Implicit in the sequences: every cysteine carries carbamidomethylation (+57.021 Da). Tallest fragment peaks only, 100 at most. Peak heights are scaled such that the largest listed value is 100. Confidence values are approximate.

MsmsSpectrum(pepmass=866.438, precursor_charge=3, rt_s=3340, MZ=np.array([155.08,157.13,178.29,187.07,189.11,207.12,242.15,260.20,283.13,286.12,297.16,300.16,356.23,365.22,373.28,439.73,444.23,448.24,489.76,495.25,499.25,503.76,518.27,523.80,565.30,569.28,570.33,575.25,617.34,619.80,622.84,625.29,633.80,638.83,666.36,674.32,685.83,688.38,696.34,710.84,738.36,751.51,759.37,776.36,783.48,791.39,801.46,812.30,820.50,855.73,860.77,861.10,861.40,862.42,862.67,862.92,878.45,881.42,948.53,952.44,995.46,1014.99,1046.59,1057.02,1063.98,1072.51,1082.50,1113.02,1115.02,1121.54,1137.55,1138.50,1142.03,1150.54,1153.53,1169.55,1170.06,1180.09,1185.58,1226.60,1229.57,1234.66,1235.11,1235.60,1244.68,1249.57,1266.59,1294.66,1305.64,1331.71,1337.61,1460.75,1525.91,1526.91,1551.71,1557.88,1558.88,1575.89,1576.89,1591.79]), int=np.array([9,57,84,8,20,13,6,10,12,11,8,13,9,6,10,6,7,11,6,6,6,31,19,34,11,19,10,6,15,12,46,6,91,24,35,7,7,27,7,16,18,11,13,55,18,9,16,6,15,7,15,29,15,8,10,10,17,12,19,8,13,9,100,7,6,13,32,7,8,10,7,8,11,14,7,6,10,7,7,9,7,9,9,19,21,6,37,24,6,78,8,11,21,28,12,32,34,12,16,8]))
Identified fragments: y2 +LK 260.20, y3 +L 373.28, y7 820.50, y9 +PE 1046.59, y9²⁺ 523.80, y11 +GM 1234.66, y12 +P 1331.71, y12²⁺ 666.36, y13 +E 1460.75, y14 +M 1591.79, y20²⁺ 1121.54, y22²⁺ +NI 1235.11, b3 +KNI 356.23, b5 +VD 570.33, b8 +GNH 878.45, b8²⁺ 439.73, b9²⁺ +Q 503.76, b10 +M 1137.55, b10²⁺ 569.28, b11 +E 1266.59, b11²⁺ 633.80, b13²⁺ +PG 710.84, b14 +M 1551.71, b14²⁺ 776.36, b20²⁺ 1113.02, b21²⁺ +L 1169.55, y22-NH3²⁺ 1226.60, b9-NH3²⁺ 495.25, b11-NH3 1249.57, b11-NH3²⁺ 625.29, precursor-NH3³⁺ 860.77, int PGM 286.12, int PESFN 575.25, int PESFNV 674.32, precursor-NH3³⁺ M+1 861.10, b21²⁺ M+1 1170.06, y22²⁺ M+1 1235.60
Peptide: KNIVDGNHQMEPGMPESFNVLLK
Chance of being right: 99%
Modifications: none | Intensity explained: 45% | Bond coverage: 13 of 22 | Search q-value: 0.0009 | From protein: DNA-directed RNA polymerase subunit beta (rpoB, P0A8V4) | Protein positions: 1306-1328 | Observed mass: 2596.292 Da | Termini: one end was not made by the enzyme | Residues the ladder does not order: N2-I3, V4-D5, G6-H8, P15-E16, S17-V20, L22-K23

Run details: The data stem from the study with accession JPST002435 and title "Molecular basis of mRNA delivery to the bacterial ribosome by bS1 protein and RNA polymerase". The sample under study is from Escherichia coli. Whole-cell cross-linking of E. coli, RpoB pull-down, digestion, peptide size-exclusion chromatography fractionation; LC-MS/MS on Orbitrap Fusion Lumos. Conditions of this sample: fraction: peptide SEC fraction 8. Peptides were produced with trypsin as the protease. The instrument in this experiment was Orbitrap Fusion Lumos; ions were fragmented by HCD.